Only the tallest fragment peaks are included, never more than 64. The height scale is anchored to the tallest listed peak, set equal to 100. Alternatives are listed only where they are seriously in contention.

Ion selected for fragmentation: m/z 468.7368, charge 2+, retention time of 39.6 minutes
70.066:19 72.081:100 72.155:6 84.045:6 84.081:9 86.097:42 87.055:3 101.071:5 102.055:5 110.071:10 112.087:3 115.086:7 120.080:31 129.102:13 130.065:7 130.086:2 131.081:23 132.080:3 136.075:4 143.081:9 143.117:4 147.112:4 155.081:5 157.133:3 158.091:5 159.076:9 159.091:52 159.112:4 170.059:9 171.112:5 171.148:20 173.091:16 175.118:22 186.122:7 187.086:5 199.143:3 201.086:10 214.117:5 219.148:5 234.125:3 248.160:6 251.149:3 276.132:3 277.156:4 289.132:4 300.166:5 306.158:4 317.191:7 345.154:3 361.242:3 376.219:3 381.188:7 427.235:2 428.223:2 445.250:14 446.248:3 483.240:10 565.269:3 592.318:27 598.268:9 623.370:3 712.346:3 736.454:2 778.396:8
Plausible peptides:
  SAWFQAAR, probability 99%
Molecular formula: C43H61N13O11 | Calculated monoisotopic mass: 935.4613 Da | Explained intensity: 35% | Bonds covered: 5 of 7 | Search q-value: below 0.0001 | Precursor neutral mass: 935.459 Da
What each peak is: 175.12 [y1], 317.19 [y3], 445.25 [y4], 592.32 [y5], 778.40 [y6], 159.08 [b2], 345.15 [b3], 158.09 [y1-17], 300.17 [y3-17], 428.22 [y4-17], 381.19 [y6-17(2+)], 131.08 [a2], 84.05 [immonium Q-17], 101.07 [immonium Q], 112.09 [immonium R-17], 120.08 [immonium F], 159.09 [immonium W]

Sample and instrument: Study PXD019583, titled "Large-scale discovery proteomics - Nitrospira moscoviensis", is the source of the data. The sample was taken from Nitrospira moscoviensis. Recorded for this sample: run type: fraction series; strain: M-1; genome: NZ_CP011801.1; material: cells; medium: NOB mineral salts medium with nitrite; setting: membrane bioreactor, steady state; extract: soluble protein fraction, high pH reversed-phase fractionated; fraction: high pH fraction 6. Cleaved with trypsin. The mass spectrometer used for acquisition was Q Exactive.